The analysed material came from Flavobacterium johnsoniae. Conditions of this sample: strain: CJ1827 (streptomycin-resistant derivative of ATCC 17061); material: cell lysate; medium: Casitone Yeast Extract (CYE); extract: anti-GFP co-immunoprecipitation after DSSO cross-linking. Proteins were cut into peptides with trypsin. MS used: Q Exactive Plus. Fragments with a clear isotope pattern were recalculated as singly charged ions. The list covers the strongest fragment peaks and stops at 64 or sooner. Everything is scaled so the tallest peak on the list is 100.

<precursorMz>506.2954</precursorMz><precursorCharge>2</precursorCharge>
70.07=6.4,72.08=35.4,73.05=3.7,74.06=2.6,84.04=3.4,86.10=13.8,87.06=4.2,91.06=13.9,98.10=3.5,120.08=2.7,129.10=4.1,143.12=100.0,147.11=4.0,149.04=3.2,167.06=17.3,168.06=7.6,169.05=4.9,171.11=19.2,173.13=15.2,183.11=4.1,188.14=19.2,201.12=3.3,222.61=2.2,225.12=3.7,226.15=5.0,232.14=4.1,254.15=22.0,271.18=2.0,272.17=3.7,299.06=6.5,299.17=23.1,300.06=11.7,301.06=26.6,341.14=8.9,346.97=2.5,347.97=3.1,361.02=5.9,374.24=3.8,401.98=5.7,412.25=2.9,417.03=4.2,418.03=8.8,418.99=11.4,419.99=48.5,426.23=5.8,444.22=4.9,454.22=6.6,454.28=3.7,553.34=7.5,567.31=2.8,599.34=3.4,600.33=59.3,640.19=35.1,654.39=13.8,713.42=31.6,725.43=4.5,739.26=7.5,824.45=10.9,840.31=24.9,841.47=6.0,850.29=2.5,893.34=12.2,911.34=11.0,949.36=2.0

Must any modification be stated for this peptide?
Yes. To be listed: carbamidomethylation on the N-terminus.

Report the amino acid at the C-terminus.
Lysine (K)

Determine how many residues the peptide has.
The peptide has 8 residues.

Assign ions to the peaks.
ion	m/z
y1	147.11
y3	374.24
y5	600.33
y6	713.42
y7	841.47
b1	171.11
b2	299.17
b3	412.25
y1-H2O	129.10
y7-NH3	824.45
a1	143.12
a2	271.18
internal-PEN	341.14
imm P	70.07
imm E-H2O	84.04
imm L/I	86.10
imm N	87.06

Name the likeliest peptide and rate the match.
[Carbamidomethyl]-LQIPENIK
P(correct): 0.90
Close rivals: none found